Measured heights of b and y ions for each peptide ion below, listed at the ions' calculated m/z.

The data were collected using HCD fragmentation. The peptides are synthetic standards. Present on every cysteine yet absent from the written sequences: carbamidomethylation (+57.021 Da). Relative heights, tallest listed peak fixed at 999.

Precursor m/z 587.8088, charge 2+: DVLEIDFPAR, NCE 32
175.119 110 y1
215.103 809 b2
246.156 10 y2
328.187 300 b3
343.209 270 y3
359.698 20 y6^2
457.229 220 b4
480.761 20 y8^2
490.277 979 y4
570.313 30 b5
605.304 769 y5
718.388 999 y6
847.431 879 y7
960.515 490 y8

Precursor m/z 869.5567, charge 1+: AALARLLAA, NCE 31
256.166 380 b3
327.203 170 b4
483.304 679 b5
596.388 250 b6
709.472 230 b7
780.509 599 b8
798.520 999 y8

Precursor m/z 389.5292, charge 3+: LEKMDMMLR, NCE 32
175.119 669 y1
243.134 60 b2
288.203 579 y2
309.152 40 b5^2
371.229 20 b3
419.243 709 y3
462.727 100 y7^2
502.269 50 b4
527.248 20 y8^2
550.284 699 y4
617.296 100 b5
665.311 739 y5
748.337 40 b6
796.351 999 y6
924.446 10 y7

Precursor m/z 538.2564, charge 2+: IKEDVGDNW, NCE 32
205.097 999 y1
242.186 454 b2
319.140 386 y2
371.229 295 b3
486.256 477 b4
491.188 68 y4
585.324 431 b5
590.257 68 y5
642.346 204 b6
757.373 522 b7
871.416 659 b8
962.421 340 y8

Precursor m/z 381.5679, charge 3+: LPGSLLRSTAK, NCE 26
147.113 90 y1
211.144 20 b2
218.150 30 y2
355.198 20 b4
394.753 20 y7^2
406.230 20 y4
438.269 70 y8^2
466.780 519 y9^2
515.306 999 y10^2
562.331 30 y5
675.415 50 y6
788.499 20 y7
875.531 50 y8
932.552 100 y9

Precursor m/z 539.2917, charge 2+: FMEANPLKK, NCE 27
147.113 110 y1
275.208 50 y2
279.116 290 b2
400.237 90 y7^2
408.159 100 b3
465.758 320 y8^2
479.196 30 b4
485.345 140 y4
593.239 30 b5
599.388 110 y5
670.425 300 y6
690.292 10 b6
799.467 999 y7
803.376 30 b7
930.508 200 y8

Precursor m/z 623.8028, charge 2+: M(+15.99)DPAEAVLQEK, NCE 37
147.113 260 y1
263.070 999 b2
276.155 400 y2
360.122 210 b3
404.214 410 y3
431.159 110 b4
492.772 290 y9^2
517.298 989 y4
560.202 60 b5
616.366 410 y5
631.239 100 b6
687.404 619 y6
730.308 60 b7
816.446 609 y7
887.483 659 y8
984.536 809 y9
1099.563 50 y10

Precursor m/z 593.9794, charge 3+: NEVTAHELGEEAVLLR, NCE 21
175.119 30 y1
244.093 360 b2
250.681 30 y4^2
286.200 20 y5^2
288.203 90 y2
343.161 130 b3
350.721 20 y6^2
391.177 30 b7^2
401.287 200 y3
415.243 20 y7^2
443.753 20 y8^2
444.209 10 b4
447.719 40 b8^2
476.230 30 b9^2
500.355 220 y4
540.751 100 b10^2
571.393 210 y5
605.273 200 b11^2
633.346 50 y11^2
640.791 170 b12^2
668.865 70 y12^2
690.326 70 b13^2
700.435 120 y6
719.388 480 y13^2
746.868 30 b14^2
768.923 999 y14^2
781.348 20 b7
833.444 50 y15^2
886.499 100 y8
894.432 50 b8
951.453 20 b9
999.583 20 y9
1080.496 40 b10
1209.538 10 b11
1280.575 20 b12

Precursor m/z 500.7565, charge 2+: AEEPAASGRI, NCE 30
132.102 20 y1
201.087 569 b2
287.669 30 y6^2
330.130 130 b3
336.195 769 y7^2
345.224 90 y3
400.717 20 y8^2
427.182 10 b4
432.257 230 y4
498.219 10 b5
503.294 230 y5
574.331 200 y6
671.383 999 y7
800.426 170 y8

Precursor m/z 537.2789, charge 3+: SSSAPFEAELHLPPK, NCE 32
147.113 50 y1
175.071 280 b2
244.166 190 y2
262.103 70 b3
296.184 10 y5^2
333.140 30 b4
341.218 999 y3
352.726 30 y6^2
452.766 30 y8^2
454.302 120 y4
517.287 40 y9^2
590.822 140 y10^2
639.348 979 y11^2
674.867 100 y12^2
704.445 70 y6
718.383 30 y13^2
833.488 80 y7
904.525 190 y8
1033.568 240 y9
1180.636 140 y10
1277.689 40 y11

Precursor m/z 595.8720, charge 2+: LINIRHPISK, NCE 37
147.113 999 y1
227.175 180 b2
234.145 759 y2
341.218 150 b3
374.235 180 b6^2
422.761 80 b7^2
444.282 220 y4
539.330 110 y9^2
610.404 400 b5
737.442 90 y6
747.462 609 b6
850.526 90 y7
957.599 200 b8
964.569 539 y8

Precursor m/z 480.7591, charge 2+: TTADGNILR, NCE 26
203.103 330 b2
288.203 40 y2
379.711 20 y7^2
389.167 20 b4
401.287 30 y3
430.235 70 y8^2
515.330 20 y4
572.352 190 y5
687.378 350 y6
758.416 999 y7
859.463 70 y8

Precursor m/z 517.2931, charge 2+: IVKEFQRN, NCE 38
133.061 40 y1
213.160 90 b2
411.217 310 y6^2
417.220 90 y3
460.751 60 y7^2
470.297 60 b4
564.289 500 y4
693.331 849 y5
821.426 999 y6
920.495 230 y7

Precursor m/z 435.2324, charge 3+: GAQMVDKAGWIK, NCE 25
129.066 444 b2
147.113 204 y1
257.124 130 b3
260.197 111 y2
351.719 92 y6^2
409.232 240 y7^2
458.766 481 y8^2
503.298 185 y4
524.286 999 y9^2
574.335 185 y5
588.316 647 y10^2
623.834 37 y11^2
702.430 130 y6
817.457 222 y7
916.525 185 y8